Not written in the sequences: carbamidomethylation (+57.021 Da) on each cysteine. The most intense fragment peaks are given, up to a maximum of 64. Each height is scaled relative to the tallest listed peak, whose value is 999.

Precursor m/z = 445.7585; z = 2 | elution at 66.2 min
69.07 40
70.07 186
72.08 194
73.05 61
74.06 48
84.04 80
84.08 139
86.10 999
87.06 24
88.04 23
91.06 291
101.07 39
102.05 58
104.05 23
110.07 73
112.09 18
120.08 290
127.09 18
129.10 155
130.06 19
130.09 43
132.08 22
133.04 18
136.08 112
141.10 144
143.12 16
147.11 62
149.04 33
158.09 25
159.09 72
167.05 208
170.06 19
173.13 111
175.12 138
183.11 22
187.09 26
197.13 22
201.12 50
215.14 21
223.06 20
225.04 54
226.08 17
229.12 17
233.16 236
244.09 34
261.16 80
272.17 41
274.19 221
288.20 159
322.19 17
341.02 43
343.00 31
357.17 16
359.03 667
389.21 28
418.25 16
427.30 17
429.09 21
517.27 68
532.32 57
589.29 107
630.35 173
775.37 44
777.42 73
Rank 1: IFLQDVR (secure)
Molecular formula: C41H67N11O11 | Intensity explained: 44% | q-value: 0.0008 | Observed mass: 889.502 Da | Order not fixed by the main ion series: none
Assigned peaks: imm(V) 72.08 | imm(Q-NH3) 84.04 | imm(L/I) 86.10 | imm(D) 88.04 | imm(Q) 101.07 | imm(R-NH3) 112.09 | imm(F) 120.08 | y1-NH3 158.09 | y1 175.12 | a2 233.16 | QD internal 244.09 | b2 261.16 | y2 274.19 | LQD internal 357.17 | y3 389.21 | y4 517.27 | y5 630.35 | y6 777.42

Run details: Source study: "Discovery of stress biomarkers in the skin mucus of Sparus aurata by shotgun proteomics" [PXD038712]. In terms of species, the sample is from Sparus aurata. The proteins were cleaved with trypsin. Instrument for these spectra: Q Exactive.